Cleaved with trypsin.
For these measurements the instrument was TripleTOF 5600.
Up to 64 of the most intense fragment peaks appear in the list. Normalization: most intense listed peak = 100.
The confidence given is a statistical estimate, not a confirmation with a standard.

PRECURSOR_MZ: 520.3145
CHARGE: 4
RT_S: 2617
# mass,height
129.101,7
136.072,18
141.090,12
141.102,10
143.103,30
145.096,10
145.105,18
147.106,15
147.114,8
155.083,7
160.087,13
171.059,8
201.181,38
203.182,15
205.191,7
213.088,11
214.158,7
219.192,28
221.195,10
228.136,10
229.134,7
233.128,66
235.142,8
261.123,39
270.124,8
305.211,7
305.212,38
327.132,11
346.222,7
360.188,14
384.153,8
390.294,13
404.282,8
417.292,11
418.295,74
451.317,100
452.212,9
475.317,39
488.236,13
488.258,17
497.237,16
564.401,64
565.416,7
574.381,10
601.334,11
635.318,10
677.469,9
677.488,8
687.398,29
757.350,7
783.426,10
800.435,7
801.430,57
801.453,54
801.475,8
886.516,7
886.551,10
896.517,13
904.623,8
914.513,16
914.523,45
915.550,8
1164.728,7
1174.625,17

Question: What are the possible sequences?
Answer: [+304.2054]-IGPDNLPYVQILK[+304.2054] (99%)

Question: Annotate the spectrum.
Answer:
451.317,y1
564.401,y2
677.488,y3
1164.728,y7
418.295,b1
475.317,b2
687.398,b4
914.523,b6
783.426,b5-H2O
896.517,b6-H2O
327.132,int. PDN
384.153,int. GPDN
601.334,int. PYVQI
305.212,tag ion

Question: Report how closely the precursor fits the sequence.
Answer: Taking 520.3172 as the calculated m/z, the error equals -5.2 ppm.

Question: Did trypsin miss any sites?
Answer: Missed sites: 0.